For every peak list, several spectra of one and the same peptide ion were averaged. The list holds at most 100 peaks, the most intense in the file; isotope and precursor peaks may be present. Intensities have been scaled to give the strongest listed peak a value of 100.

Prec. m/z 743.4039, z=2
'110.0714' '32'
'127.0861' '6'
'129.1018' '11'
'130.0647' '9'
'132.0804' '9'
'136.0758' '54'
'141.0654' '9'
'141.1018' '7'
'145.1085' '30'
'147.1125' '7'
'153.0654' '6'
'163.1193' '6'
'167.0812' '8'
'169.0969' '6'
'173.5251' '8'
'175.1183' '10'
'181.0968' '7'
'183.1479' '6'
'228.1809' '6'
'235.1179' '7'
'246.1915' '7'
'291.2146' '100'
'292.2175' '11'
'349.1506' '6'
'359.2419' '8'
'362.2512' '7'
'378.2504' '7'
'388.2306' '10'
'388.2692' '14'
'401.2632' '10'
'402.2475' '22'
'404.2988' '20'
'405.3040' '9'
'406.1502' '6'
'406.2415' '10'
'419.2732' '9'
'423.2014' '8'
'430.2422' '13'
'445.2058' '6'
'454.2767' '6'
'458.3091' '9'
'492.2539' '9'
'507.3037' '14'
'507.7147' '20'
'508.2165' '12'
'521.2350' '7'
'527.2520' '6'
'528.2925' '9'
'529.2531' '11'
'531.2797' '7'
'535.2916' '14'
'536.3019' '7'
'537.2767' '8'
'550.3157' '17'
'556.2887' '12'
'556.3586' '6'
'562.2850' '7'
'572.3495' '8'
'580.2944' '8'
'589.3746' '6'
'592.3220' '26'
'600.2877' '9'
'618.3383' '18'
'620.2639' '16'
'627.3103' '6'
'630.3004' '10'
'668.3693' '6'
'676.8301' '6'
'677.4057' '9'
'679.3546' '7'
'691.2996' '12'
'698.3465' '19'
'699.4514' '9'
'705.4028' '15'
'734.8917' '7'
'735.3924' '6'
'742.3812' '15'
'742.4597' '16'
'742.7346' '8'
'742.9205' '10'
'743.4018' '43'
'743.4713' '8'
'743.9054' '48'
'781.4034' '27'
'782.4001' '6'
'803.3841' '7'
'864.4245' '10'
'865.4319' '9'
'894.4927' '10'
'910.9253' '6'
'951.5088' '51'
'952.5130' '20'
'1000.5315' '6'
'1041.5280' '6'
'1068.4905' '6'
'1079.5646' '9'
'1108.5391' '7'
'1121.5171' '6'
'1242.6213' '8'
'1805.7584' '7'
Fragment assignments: 136.08 -> Y immonium; 145.11 -> intact tag; 175.12 -> y1; 349.15 -> int. YQG; 359.24 -> y3; 458.31 -> y4; 507.30 -> a3; 535.29 -> b3; 536.30 -> b3 isotope; 592.32 -> b4; 618.34 -> y5; 677.41 -> a5; 705.40 -> b5; 734.89 -> parent-NH3++; 735.39 -> parent-NH3++ isotope; 743.40 -> parent++; 743.91 -> parent++ isotope; 781.40 -> y6; 782.40 -> y6 isotope; 894.49 -> y7; 951.51 -> y8; 952.51 -> y8 isotope; 1079.56 -> y9; 1242.62 -> y10
Top candidate: [+144.1021]-VYQGLYC[+57.0215]VAIR
Estimated confidence: 99%
Calculated monoisotopic mass: 1484.7932 Da; Explained intensity: 36%; Order not shown by the fragments: A9-I10

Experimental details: Taxon: Plasmodium falciparum. Peptides were fragmented with HCD.